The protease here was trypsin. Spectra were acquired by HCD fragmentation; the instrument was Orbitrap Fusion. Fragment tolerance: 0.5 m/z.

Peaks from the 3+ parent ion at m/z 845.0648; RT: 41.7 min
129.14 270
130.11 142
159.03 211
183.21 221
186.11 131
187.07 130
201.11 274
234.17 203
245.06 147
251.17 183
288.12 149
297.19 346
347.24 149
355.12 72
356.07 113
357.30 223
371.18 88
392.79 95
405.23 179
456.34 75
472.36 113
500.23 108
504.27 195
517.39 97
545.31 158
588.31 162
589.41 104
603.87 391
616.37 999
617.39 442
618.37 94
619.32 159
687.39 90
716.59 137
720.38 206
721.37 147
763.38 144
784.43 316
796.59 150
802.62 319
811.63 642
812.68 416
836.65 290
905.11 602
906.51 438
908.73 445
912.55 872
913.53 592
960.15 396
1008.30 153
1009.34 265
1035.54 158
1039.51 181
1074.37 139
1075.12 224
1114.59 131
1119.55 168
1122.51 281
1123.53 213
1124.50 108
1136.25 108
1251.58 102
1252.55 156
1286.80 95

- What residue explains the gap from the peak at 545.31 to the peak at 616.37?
  The observed gap, 71.06, agrees with the residue mass of alanine (A), 71.04.

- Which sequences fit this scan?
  {"RSSTLAPAQPDGTESEWTDVETR": "almost certain, 99%"}

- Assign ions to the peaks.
  129.14 a1+ | 159.03 imm W | 357.30 b7++ | 392.79 b8++ | 405.23 y3+ | 504.27 y4+ | 545.31 b5+ | 616.37 b6+ | 617.39 b6+ 13C | 619.32 y5+ | 720.38 y6+ | 784.43 b8+ | 811.63 y14++ | 906.51 y7+ | 912.55 b9+ | 913.53 b9+ 13C | 1035.54 y8+ | 1122.51 y9+ | 1123.53 y9+ 13C | 1251.58 y10+

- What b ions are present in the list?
  b5, b6, b7, b8 and b9.